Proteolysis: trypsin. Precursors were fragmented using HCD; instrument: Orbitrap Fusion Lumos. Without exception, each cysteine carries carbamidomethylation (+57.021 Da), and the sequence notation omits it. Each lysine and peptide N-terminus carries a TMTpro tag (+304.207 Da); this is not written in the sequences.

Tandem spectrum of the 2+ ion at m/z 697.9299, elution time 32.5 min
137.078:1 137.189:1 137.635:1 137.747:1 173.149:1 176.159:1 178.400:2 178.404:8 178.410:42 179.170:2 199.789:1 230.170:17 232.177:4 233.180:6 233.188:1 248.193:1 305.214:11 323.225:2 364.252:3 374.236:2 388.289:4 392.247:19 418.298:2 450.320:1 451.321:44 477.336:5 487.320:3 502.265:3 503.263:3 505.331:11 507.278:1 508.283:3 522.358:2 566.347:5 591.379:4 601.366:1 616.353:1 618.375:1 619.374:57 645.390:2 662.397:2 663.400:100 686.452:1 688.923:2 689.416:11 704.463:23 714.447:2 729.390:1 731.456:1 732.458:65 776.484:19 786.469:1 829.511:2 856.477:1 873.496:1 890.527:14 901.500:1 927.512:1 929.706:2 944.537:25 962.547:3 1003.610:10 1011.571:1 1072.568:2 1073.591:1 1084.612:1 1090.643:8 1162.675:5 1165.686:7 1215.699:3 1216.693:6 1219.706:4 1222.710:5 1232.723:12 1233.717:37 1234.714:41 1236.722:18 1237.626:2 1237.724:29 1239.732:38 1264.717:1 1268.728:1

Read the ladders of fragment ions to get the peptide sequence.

The precursor is at m/z 697.9299, its charge is 2+, and its neutral mass is 1393.845 Da.

Stepping through the y ions from the C-terminus, beginning from water plus a proton (19.018):
y1 451.321: +432.303 = K(+304.21)
y2 566.347: +115.026 = D
y3 663.400: +97.053 = P
y4 776.484: +113.084 = L/I
y5 890.527: +114.043 = N
y6 1003.610: +113.083 = L/I
Delta mass, final y ion to intact peptide (MH+): 391.24 = S with the terminal +304.21

Here is the b series, read from the N-terminus and starting from a proton (1.007):
b1 392.247: +391.240 = S with the terminal +304.21
b2 505.331: +113.084 = L/I
b3 619.374: +114.043 = N
b4 732.458: +113.084 = L/I
b5 829.511: +97.053 = P
b6 944.537: +115.026 = D
Last b ion to whole peptide (MH+, less water): 432.30 = K(+304.21)

The peptide assignment is SLNLPDK, for which the calculated mass is 1393.843 Da. These steps cannot tell L from I.

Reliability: very high
Labelled peaks: {"305.214": "whole tag", "364.252": "a_1", "392.247": "b_1", "451.321": "y_1", "477.336": "a_2", "487.320": "b_2-H2O", "505.331": "b_2", "566.347": "y_2", "591.379": "a_3", "601.366": "b_3-H2O", "619.374": "b_3", "645.390": "y_3-H2O", "663.400": "y_3", "688.923": "parent-H2O++", "689.416": "parent-NH3++", "704.463": "a_4", "714.447": "b_4-H2O", "732.458": "b_4", "776.484": "y_4", "829.511": "b_5", "873.496": "y_5-NH3", "890.527": "y_5", "927.512": "b_6-NH3", "944.537": "b_6", "1003.610": "y_6"}